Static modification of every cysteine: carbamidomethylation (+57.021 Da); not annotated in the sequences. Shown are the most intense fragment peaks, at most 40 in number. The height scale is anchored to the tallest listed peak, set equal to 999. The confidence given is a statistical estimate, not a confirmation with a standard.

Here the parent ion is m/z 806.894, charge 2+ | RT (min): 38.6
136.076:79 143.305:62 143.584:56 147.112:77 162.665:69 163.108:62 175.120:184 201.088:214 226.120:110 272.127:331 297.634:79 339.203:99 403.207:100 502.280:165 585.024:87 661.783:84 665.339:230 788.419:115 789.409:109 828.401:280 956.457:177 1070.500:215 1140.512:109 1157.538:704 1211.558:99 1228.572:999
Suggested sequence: EAAIASNQYYVNNR
Estimated confidence: 99%
Other contenders: nothing close
Share of listed intensity explained: 79%
Backbone bonds with an ion: 11 of 13
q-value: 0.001
Neutral mass: 1611.773 Da
Fragment annotation:
136.076 79 Imm-Y
143.305 62 unassigned
143.584 56 unassigned
147.112 77 unassigned
162.665 69 unassigned
163.108 62 unassigned
175.120 184 y(1)
201.088 214 b(2)
226.120 110 unassigned
272.127 331 b(3)
297.634 79 unassigned
339.203 99 unassigned
403.207 100 y(3)
502.280 165 y(4)
585.024 87 unassigned
661.783 84 unassigned
665.339 230 y(5)
788.419 115 unassigned
789.409 109 unassigned
828.401 280 y(6)
956.457 177 y(7)
1070.500 215 y(8)
1140.512 109 y(9)-NH3
1157.538 704 y(9)
1211.558 99 y(10)-NH3
1228.572 999 y(10)

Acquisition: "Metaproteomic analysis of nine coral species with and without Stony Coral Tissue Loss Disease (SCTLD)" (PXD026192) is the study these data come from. Experimental condition: organism: Diploria labyrinthiformis; material: coral nubbin (tissue with skeleton). The enzyme used for digestion was trypsin. These spectra were measured on Orbitrap Fusion Lumos.